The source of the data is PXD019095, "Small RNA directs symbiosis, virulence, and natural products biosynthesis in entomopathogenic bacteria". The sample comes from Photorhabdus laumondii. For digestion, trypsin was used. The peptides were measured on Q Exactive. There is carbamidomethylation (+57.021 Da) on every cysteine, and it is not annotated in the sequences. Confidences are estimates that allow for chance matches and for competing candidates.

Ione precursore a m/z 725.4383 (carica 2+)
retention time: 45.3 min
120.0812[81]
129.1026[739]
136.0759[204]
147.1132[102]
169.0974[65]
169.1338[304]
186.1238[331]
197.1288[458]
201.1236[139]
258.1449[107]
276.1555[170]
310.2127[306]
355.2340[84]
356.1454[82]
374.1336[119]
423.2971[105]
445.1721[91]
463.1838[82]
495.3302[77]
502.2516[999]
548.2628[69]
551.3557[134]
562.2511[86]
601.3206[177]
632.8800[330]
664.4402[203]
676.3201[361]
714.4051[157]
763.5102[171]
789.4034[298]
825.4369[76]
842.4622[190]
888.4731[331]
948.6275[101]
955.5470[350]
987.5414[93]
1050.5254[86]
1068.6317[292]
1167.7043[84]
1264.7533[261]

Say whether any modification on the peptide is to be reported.
Nope.

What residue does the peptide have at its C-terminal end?
Lysine, i.e. K.

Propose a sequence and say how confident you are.
GKPVILQLVPEEK - 0.99

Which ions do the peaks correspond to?
129.1026 = y1-H2O | 147.1132 = y1 | 169.0974 = b2-NH3 | 169.1338 = int(PV-CO) | 186.1238 = b2 | 197.1288 = int(PV) | 258.1449 = y2-H2O | 276.1555 = y2 | 310.2127 = int(PVI) | 355.2340 = int(ILQ) | 356.1454 = int(PEE) | 423.2971 = int(PVIL) | 495.3302 = b5 | 502.2516 = y4 | 551.3557 = int(PVILQ) | 601.3206 = y5 | 632.8800 = y11^2 | 664.4402 = int(PVILQL) | 714.4051 = y6 | 825.4369 = y7-NH3 | 842.4622 = y7 | 948.6275 = b9 | 955.5470 = y8 | 1068.6317 = y9 | 1167.7043 = y10 | 1264.7533 = y11

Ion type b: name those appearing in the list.
b2, b5 and b9.

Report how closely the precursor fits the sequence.
The deviation from the calculated m/z of 725.4374 is +1.2 ppm.